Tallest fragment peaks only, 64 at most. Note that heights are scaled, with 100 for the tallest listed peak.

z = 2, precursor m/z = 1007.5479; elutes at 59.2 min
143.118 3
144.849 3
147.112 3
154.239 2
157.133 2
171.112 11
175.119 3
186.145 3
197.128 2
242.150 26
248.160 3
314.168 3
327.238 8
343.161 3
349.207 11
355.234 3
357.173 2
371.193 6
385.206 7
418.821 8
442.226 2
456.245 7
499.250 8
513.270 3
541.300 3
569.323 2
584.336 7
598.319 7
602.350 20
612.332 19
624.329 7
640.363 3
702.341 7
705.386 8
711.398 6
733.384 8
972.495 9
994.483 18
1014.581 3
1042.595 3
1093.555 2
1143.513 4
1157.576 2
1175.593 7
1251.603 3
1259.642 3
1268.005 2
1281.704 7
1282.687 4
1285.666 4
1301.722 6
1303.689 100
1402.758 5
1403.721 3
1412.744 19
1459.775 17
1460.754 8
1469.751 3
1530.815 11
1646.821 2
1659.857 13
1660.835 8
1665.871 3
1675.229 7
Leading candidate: VAAIEAGVPIVPGTDGPVTTK + a sodium ion in place of a proton (+21.982 Da) (site open) (prob. 0.90)
Protein match: Pyruvate carboxylase (Pcb, Q0E9E2); Protein positions: 159-179; Organism: Drosophila melanogaster
Assigned peaks:
143.118 3 a2
144.849 3 none
147.112 3 y1
154.239 2 none
157.133 2 none
171.112 11 b2
175.119 3 none
186.145 3 none
197.128 2 int(VP)
242.150 26 b3
248.160 3 y2
314.168 3 int(AIE)
327.238 8 a4
343.161 3 none
349.207 11 y3
355.234 3 b4
357.173 2 none
371.193 6 int(IEAG)
385.206 7 int(AAIE)
418.821 8 none
442.226 2 none
456.245 7 none
499.250 8 none
513.270 3 none
541.300 3 none
569.323 2 none
584.336 7 y6-H2O
598.319 7 none
602.350 20 y6
612.332 19 b7
624.329 7 none
640.363 3 none
702.341 7 none
705.386 8 none
711.398 6 b8
733.384 8 none
972.495 9 none
994.483 18 y10
1014.581 3 none
1042.595 3 none
1093.555 2 y11
1143.513 4 none
1157.576 2 none
1175.593 7 none
1251.603 3 none
1259.642 3 none
1268.005 2 none
1281.704 7 none
1282.687 4 none
1285.666 4 y13-H2O
1301.722 6 none
1303.689 100 y13
1402.758 5 y14
1403.721 3 none
1412.744 19 b15
1459.775 17 y15
1460.754 8 none
1469.751 3 b16
1530.815 11 y16
1646.821 2 none
1659.857 13 y17
1660.835 8 none
1665.871 3 b18
1675.229 7 none

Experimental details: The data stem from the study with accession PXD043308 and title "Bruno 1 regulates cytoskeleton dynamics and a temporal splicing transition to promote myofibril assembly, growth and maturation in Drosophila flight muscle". The sample is from Drosophila melanogaster. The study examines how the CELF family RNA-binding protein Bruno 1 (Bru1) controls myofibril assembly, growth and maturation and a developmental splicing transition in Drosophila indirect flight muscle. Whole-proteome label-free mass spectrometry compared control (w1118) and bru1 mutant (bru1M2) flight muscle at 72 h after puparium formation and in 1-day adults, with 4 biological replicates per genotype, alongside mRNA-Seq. Protease: trypsin. Peptides were fragmented with HCD and the spectra were recorded on Q Exactive HF.